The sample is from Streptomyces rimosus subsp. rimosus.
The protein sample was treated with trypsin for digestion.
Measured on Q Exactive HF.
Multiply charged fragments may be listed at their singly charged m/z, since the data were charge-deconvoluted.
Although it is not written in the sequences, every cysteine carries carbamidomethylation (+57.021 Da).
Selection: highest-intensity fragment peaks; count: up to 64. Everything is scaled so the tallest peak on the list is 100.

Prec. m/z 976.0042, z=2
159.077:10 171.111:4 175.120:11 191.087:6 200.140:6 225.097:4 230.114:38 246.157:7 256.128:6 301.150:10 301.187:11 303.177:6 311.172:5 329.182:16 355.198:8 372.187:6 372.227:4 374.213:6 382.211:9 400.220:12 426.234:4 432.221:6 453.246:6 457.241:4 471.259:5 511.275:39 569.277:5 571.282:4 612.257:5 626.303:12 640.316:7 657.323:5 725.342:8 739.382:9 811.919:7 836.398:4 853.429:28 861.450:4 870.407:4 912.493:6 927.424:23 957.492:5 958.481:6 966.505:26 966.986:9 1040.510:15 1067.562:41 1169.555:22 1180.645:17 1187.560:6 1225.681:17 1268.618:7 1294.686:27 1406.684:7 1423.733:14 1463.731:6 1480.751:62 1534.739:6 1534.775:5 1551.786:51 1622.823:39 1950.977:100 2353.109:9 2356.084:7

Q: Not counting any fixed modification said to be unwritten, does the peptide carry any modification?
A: Negative.

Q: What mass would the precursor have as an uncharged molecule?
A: It comes to 1949.994 Da, via (m/z − 1.00728) × 2.

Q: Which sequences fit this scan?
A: TGAVAAGENLTINLDHQAR
Estimated confidence: 99%

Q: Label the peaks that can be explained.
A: 1480.751: y13, 1551.786: y14, 1067.562: y9, 511.275: y4, 1622.823: y15, 230.114: b3, 853.429: y7, 1294.686: y11, 966.505: y8, 1180.645: y10, 329.182: b4, 1423.733: y12, 400.220: b5, 626.303: y5, 175.120: y1, 301.187: a4, 159.077: b2, 382.211: b5-H2O, 739.382: y6, 811.919: y15++, 246.157: y2, 1463.731: y13-NH3, 453.246: b6-H2O, 374.213: y3, 471.259: b6, 657.323: b8, 311.172: b4-H2O, 1534.775: y14-NH3, 861.450: y16++, 372.227: a5, 171.111: int AV, 836.398: y7-NH3